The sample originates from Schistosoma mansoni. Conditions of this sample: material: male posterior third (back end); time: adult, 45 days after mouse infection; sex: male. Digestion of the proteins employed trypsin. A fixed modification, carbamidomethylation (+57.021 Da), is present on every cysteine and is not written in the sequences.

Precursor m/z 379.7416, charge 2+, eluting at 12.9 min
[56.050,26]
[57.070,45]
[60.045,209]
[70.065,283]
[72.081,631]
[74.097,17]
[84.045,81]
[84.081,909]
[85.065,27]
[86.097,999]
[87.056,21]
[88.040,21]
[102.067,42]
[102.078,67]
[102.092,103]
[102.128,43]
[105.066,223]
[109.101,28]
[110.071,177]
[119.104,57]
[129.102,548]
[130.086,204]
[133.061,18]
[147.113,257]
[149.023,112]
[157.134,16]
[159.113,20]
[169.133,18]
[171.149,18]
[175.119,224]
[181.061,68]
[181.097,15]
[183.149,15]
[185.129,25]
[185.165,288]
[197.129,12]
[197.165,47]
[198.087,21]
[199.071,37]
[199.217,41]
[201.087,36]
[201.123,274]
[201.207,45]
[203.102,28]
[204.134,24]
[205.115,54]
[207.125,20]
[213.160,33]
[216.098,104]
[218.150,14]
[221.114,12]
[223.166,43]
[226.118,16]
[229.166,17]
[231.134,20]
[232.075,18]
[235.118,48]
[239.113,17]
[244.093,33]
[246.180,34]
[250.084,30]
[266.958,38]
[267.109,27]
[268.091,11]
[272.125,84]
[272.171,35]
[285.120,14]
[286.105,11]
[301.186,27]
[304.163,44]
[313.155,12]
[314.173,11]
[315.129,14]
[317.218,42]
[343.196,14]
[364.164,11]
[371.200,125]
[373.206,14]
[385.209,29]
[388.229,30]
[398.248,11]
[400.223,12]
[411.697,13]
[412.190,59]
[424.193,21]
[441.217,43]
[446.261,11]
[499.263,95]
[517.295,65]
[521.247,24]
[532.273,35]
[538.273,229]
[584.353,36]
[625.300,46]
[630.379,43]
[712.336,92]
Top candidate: KIAEAVK (confidence 99%)
Mods: none
Elemental formula: C34H63N9O10
Theoretical neutral mass: 757.4698 Da
Precursor error: -1.5 ppm
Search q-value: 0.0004
Taxon: Schistosoma mansoni
Precursor neutral mass: 757.469 Da
What each peak is:
147.113	y(1)
246.180	y(2)
317.218	y(3)
446.261	y(4)
517.295	y(5)
630.379	y(6)
129.102	y(1)-H2O
130.086	y(1)-NH3
272.125	int(AEA)
314.173	int(IAE)
385.209	int(IAEA)
72.081	Imm-V
84.045	Imm-E-H2O
84.081	Imm-K-NH3
86.097	Imm-L/I